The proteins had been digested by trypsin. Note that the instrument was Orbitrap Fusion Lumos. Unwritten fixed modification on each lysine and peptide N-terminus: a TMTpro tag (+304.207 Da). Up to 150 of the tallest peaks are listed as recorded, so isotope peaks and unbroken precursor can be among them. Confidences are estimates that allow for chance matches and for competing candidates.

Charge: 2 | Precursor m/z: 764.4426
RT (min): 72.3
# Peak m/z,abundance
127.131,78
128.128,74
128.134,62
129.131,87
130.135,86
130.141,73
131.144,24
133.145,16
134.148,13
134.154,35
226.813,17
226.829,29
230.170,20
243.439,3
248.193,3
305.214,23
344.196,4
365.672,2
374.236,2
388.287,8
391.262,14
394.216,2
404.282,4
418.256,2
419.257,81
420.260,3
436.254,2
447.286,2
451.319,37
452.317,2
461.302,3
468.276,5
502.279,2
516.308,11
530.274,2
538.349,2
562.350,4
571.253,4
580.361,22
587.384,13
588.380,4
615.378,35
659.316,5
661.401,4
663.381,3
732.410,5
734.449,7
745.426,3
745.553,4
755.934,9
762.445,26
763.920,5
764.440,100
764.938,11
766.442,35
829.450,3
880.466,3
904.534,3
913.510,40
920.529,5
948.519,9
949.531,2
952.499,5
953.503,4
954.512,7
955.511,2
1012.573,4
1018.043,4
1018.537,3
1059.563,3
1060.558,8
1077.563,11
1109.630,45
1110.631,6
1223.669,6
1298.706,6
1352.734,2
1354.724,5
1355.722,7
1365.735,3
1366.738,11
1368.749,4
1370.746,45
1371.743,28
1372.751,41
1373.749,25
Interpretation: NPVFWEK - 99%
Calculated monoisotopic mass: 1526.8742 Da
Bonds covered: 6 of 6
Explained peaks: y1 451.319, y2 580.361, y3 766.442, y4 913.510, y5 1012.573, y6 1109.630, b1 419.257, b2 516.308, b3 615.378, b4 762.445, b5 948.519, b6 1077.563, y2-H2O 562.350, b4-NH3 745.426, b6-H2O 1059.563, a1 391.262, a3 587.384, a4 734.449, a5 920.529, precursor-NH3^2 755.934, precursor^2 764.440, internal PVF 344.196, internal PVFW 530.274, internal PVFWE 659.316, cleaved tag 305.214, reporter ion 127.131, reporter ion 128.128, reporter ion 128.134, reporter ion 129.131, reporter ion 130.135, reporter ion 130.141, reporter ion 131.144, reporter ion 133.145, reporter ion 134.148, reporter ion 134.154, b1 13C 420.260, precursor^2 13C 764.938, y6 13C 1110.631